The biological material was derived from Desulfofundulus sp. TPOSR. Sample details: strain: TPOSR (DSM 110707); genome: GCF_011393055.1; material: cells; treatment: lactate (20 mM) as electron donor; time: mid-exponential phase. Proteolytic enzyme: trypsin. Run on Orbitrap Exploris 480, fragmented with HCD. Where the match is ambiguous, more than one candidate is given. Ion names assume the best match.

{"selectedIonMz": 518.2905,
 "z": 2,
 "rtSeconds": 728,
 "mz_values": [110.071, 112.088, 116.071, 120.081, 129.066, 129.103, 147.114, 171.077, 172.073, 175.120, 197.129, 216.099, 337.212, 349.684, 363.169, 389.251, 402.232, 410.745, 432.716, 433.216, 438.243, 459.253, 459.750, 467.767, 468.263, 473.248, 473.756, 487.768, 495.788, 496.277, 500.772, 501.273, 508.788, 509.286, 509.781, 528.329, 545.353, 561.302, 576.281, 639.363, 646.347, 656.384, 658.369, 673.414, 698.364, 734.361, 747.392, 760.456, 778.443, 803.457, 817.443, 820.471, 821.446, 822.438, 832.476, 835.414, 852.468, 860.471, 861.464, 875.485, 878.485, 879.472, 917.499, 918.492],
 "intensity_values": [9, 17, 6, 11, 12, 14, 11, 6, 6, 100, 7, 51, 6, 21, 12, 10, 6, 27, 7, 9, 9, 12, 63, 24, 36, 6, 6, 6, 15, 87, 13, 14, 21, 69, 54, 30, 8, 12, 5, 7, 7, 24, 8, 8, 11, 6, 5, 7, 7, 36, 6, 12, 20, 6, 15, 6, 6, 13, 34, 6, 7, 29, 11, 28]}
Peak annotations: [(112.088, "Imm-R-NH3"), (120.081, "Imm-F"), (175.120, "y_1"), (216.099, "b_2"), (337.212, "y_5^2+"), (363.169, "b_3"), (402.232, "y_6-NH3^2+"), (410.745, "y_6^2+"), (459.253, "y_7-NH3^2+"), (467.767, "y_7^2+"), (509.286, "precursor-H2O^2+"), (509.781, "precursor-NH3^2+"), (528.329, "y_4-NH3"), (545.353, "y_4"), (656.384, "y_5-NH3"), (673.414, "y_5"), (803.457, "y_6-NH3"), (861.464, "b_7"), (917.499, "y_7-NH3")]
Ranking:
1) TNFQTIRR (confidence 98%)
Mods: none
Theoretical neutral mass: 1034.5621 Da
Mass error: +4.2 ppm
Matched intensity: 46%
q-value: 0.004
Measured neutral mass: 1034.566 Da
Termini: one end was not made by the enzyme